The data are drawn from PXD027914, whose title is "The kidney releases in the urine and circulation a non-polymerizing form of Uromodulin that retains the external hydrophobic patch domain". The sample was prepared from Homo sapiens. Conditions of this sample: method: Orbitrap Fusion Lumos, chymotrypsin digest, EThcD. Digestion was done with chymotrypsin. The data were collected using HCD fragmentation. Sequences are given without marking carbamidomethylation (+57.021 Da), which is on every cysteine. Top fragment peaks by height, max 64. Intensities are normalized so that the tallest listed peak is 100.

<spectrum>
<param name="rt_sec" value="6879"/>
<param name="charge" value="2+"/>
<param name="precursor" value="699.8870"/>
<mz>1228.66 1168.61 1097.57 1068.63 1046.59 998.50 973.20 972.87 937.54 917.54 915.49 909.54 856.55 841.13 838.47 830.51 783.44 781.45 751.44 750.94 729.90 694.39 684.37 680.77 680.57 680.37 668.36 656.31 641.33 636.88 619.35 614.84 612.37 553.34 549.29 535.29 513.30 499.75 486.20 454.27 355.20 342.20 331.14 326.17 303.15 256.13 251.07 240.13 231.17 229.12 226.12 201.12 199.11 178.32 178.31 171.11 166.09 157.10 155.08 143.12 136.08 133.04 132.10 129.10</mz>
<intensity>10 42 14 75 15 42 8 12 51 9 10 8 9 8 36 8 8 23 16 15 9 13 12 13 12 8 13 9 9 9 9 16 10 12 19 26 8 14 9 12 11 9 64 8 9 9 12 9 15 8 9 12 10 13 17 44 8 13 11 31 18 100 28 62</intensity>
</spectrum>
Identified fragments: 132.10 (y1), 231.17 (y2), 856.55 (y8), 1068.63 (y10), 1228.66 (y11), 614.84 (y11^2), 171.11 (b2), 331.14 (b3), 656.31 (b6), 998.50 (b9), 499.75 (b9^2), 1168.61 (b11), 143.12 (a2), 303.15 (a3), 326.17 (internal PDL), 454.27 (internal PDLK), 486.20 (internal CPDL), 553.34 (internal PDLKV), 668.36 (internal PDLKVD), 133.04 (imm(C(cam)))
Potential peptides:
  AVCPDLKVDLGVL: 99%
Mods: only the fixed ones
Formula: C62H107N15O19S
Monoisotopic mass: 1397.7588 Da
Matched intensity: 47%
Cleavages seen: 7 of 12
Source protein: Phosphoglucomutase-1 (PGM1, P36871)
Position in protein: 158-170
Order not fixed by the main ion series: A1-V2, P4-D5, K7-D9, L10-G11